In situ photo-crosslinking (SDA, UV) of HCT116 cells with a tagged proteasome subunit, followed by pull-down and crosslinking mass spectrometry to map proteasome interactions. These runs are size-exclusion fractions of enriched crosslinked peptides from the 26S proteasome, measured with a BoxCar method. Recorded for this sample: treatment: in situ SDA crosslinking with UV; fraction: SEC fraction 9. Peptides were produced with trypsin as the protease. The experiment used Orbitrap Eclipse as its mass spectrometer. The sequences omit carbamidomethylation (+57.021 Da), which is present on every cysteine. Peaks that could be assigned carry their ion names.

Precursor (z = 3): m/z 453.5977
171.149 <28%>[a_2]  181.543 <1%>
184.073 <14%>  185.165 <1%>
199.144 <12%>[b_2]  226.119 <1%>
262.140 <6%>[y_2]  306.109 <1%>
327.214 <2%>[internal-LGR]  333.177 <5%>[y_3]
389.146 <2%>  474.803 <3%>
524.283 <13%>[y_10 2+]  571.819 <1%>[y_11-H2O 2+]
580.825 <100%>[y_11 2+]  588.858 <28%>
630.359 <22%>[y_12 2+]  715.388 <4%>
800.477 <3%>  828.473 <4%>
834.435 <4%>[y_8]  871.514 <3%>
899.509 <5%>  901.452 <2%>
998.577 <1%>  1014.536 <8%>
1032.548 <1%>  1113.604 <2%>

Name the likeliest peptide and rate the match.
VVLGRPGFSIADK
Posterior probability: 99%

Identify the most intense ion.
The ion y_11 2+ gives the peak at m/z 580.825; it corresponds to the last 11 residues (LGRPGFSIADK), charge 2+.

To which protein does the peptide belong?
Large ribosomal subunit protein uL5 (RPL11, P62913), residues 132 to 144.

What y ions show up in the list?
y2, y3, y8, y10, y11 and y12.